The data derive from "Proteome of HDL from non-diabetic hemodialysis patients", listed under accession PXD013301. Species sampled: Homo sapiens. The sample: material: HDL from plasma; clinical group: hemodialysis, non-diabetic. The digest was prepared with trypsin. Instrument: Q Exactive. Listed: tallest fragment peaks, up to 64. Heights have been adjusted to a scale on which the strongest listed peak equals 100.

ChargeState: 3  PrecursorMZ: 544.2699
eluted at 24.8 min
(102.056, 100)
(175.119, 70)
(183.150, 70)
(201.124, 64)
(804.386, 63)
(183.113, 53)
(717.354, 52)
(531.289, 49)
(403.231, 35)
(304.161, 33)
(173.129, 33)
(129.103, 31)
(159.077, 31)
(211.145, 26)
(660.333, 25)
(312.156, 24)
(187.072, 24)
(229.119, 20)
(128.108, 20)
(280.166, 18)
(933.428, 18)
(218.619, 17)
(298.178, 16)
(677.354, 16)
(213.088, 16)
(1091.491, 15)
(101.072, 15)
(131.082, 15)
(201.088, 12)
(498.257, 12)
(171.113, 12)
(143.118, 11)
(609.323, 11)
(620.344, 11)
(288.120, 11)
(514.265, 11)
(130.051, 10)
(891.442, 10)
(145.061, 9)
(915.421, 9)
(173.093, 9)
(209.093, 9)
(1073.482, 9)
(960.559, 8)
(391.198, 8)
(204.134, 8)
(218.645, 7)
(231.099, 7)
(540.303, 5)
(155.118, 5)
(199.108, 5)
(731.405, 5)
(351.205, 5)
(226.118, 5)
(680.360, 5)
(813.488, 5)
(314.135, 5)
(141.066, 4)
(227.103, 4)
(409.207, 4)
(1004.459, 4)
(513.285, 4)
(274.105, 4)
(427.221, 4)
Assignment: VTEPISAESGEQVER [0.99]
Mods: none
Error: +2.0 ppm
Share of listed intensity explained: 84%
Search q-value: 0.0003
Peak annotations:
101.072	immonium Q
102.056	immonium E
131.082	internal SA-CO
141.066	internal SA-H2O
145.061	internal SG
159.077	internal SA
173.093	internal AE-CO
173.129	a2+
175.119	y1+
183.113	b2-H2O+
183.150	internal PI-CO
187.072	internal GE
199.108	internal EP-CO
201.088	internal AE
201.124	b2+
209.093	internal EP-H2O
211.145	internal PI
213.088	internal TE-H2O
227.103	internal EP
229.119	internal VE
231.099	internal TE
274.105	internal ESG
280.166	internal PIS-H2O
288.120	internal SAE
298.178	internal PIS
304.161	y2+
312.156	b3-H2O+
403.231	y3+
409.207	b4-H2O+
427.221	b4+
498.257	internal PISAE
514.265	y4-NH3+
531.289	y4+
540.303	b5+
609.323	b6-H2O+
660.333	y5+
680.360	b7-H2O+
717.354	y6+
804.386	y7+
915.421	y8-H2O+
933.428	y8+
1004.459	y9+
1073.482	y10-H2O+
1091.491	y10+